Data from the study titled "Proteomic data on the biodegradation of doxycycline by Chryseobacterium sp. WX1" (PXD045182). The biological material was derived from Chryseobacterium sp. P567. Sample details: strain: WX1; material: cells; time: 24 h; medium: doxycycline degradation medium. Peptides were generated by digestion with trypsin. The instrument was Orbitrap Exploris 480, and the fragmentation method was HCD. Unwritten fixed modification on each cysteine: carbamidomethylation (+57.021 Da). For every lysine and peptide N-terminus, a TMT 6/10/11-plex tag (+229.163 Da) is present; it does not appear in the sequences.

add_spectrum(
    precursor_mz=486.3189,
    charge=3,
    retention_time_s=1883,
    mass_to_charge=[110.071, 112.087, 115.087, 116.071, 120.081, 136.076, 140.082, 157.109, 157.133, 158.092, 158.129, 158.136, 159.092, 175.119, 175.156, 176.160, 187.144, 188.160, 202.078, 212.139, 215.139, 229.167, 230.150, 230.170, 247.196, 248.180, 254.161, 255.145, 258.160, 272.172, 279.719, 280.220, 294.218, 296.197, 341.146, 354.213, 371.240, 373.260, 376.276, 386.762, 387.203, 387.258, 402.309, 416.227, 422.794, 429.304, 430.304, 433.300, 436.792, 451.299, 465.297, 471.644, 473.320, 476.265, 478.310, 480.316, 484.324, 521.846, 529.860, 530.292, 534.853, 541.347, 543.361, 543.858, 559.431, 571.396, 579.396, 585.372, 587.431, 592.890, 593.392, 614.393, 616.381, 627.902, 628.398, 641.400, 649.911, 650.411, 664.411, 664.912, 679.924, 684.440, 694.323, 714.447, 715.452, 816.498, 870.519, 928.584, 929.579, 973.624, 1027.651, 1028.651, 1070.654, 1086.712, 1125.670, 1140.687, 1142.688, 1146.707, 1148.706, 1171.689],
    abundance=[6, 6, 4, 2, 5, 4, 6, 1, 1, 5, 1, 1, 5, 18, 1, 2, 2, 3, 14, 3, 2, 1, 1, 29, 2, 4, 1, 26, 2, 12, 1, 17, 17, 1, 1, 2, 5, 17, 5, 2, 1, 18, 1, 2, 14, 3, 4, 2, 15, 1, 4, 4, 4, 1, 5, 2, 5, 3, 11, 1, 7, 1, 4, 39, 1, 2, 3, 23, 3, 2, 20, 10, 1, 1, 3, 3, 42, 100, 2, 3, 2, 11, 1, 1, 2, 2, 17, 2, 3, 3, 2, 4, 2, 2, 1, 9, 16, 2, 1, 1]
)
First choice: KWVTIVPR [high]
Modified residues: only the fixed ones | Chemical formula: C64[13C]8H119N15[15N]2O14 | Error: +1.2 ppm | Bond coverage: 7 of 7 | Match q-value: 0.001 | Residues the ladder does not order: none
What each peak is: immonium R-NH3 (112.087), y(1)-H2O (157.109), y(1)-NH3 (158.092), immonium W (159.092), y(1) (175.119), intact tag (230.170), y(2)-H2O (254.161), y(2)-NH3 (255.145), y(2) (272.172), b(1)++ (294.218), y(3)-NH3 (354.213), y(3) (371.240), int. WVT (387.203), b(2)++ (387.258), b(3)++ (436.792), b(4)-H2O++ (478.310), precursor-H2O+++ (480.316), y(4) (484.324), b(5)-H2O++ (534.853), b(5)++ (543.858), a(1) (559.431), y(5) (585.372), b(1) (587.431), b(6)++ (593.392), y(6) (684.440), y(7) (870.519), b(4) (973.624), b(5) (1086.712)